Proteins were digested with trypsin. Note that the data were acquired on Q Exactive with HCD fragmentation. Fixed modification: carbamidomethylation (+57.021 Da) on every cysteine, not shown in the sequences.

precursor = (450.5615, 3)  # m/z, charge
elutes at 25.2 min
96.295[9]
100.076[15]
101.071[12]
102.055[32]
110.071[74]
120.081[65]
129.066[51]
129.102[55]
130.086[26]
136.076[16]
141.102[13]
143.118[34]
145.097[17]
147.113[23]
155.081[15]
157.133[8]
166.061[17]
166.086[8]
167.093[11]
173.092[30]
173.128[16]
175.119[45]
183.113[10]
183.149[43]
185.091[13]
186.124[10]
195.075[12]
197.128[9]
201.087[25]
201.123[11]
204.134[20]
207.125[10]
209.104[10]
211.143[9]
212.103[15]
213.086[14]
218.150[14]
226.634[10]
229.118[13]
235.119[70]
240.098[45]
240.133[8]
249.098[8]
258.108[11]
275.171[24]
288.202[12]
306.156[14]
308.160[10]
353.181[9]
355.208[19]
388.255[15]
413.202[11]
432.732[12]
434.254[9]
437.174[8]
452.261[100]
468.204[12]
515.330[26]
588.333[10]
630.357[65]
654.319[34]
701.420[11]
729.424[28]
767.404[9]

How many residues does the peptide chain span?
It contains 12 residues.

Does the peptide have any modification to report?
No modifications to list.

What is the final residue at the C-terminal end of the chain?
Lysine, written K.

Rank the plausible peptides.
#1 EQIDPISDPHAK (99%)

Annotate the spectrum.
101.071 is Q immonium; 102.055 is a1+; 110.071 is H immonium; 129.102 is y1-H2O+; 130.086 is y1-NH3+; 147.113 is y1+; 201.123 is y2-NH3+; 218.150 is y2+; 226.634 is y4++; 240.098 is b2-H2O+; 258.108 is b2+; 306.156 is internal PHA; 353.181 is b3-H2O+; 355.208 is y3+; 413.202 is internal DPIS; 432.732 is y8++; 437.174 is internal SDPH; 452.261 is y4+; 468.204 is b4-H2O+; 654.319 is y6+; 767.404 is y7+

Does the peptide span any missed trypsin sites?
No site was missed.

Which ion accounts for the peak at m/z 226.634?
Peak m/z 226.634 -> y4++: the last 4 residues (PHAK), charge 2+.